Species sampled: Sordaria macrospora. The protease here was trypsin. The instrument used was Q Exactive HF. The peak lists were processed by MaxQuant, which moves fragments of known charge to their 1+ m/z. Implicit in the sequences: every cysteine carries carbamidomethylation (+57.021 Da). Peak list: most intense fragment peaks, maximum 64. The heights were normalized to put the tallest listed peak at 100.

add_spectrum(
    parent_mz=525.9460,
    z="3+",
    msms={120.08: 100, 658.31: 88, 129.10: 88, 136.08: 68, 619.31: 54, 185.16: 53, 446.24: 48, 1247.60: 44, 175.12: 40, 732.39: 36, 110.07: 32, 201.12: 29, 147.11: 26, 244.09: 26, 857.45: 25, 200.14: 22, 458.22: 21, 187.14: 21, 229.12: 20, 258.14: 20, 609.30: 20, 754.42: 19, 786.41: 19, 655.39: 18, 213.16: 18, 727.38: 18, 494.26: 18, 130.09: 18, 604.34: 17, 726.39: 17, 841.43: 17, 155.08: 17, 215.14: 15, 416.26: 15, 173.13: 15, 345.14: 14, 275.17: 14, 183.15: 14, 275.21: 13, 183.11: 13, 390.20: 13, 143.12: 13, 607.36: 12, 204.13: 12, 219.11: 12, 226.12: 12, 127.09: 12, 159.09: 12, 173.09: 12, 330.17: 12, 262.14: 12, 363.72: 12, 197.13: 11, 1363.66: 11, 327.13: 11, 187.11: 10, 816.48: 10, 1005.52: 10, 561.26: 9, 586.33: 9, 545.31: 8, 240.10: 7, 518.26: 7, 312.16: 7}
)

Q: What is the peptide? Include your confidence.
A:
1. ISEQISSVLTQDQK 99%

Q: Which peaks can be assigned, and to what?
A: y1 at 147.11, y2 at 275.17, y3 at 390.20, y4 at 518.26, y5 at 619.31, y6 at 732.39, y9 at 1005.52, b2 at 201.12, b3 at 330.17, b4 at 458.22, y1-H2O at 129.10, y1-NH3 at 130.09, y2-NH3 at 258.14, y9-H2O^2+ at 494.26, b2-H2O at 183.11, b3-H2O at 312.16, a2 at 173.13, internal SEQ-H2O at 327.13, internal SEQ at 345.14

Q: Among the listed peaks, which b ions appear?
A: b2, b3 and b4.

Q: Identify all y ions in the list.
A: y1, y2, y3, y4, y5, y6 and y9.

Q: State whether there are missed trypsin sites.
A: Zero.